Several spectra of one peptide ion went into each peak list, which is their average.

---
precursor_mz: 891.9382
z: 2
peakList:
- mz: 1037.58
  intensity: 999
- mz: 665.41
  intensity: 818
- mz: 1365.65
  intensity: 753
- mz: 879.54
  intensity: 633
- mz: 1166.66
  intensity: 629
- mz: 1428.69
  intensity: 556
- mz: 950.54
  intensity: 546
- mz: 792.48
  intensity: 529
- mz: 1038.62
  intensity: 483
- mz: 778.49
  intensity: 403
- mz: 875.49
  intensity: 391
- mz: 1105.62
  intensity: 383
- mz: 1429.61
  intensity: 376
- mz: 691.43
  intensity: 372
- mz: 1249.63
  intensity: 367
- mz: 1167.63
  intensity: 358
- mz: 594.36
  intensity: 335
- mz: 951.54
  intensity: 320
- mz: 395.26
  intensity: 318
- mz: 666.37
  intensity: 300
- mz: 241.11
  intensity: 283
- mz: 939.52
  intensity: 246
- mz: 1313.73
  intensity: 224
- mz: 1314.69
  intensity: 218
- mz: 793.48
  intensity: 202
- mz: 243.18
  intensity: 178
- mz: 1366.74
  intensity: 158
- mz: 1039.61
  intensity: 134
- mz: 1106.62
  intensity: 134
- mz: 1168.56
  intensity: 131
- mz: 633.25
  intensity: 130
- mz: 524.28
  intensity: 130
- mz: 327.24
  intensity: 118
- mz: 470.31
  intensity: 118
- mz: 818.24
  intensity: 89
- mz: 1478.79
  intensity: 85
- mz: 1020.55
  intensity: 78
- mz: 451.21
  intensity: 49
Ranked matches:
1. AVAIDM[+15.9949]ESATIAAQGYR - 99%
Chemical formula: C75H123N21O27S
Explained intensity: 62%
Bonds covered: 10 of 16
From protein: AMP nucleosidase (amn, P0AE12)
Order taken from the database: A1-I4, A13-Q14, G15-R17
Identified fragments:
395.26 → y(3)
594.36 → y(5)
665.41 → y(6)
778.49 → y(7)
879.54 → y(8)
950.54 → y(9)
1037.58 → y(10)
1166.66 → y(11)
1313.73 → y(12)
1428.69 → y(13)
470.31 → b(5)
1020.55 → y(10)-17
327.24 → a(4)
666.37 → y(6) M+1
951.54 → y(9) M+1
1038.62 → y(10) M+1
1167.63 → y(11) M+1
1314.69 → y(12) M+1
1429.61 → y(13) M+1

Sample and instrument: Sample source (organism): Escherichia coli. Which fragmentation method? HCD. Fragments were measured at unit resolution, so match them within 0.5 m/z.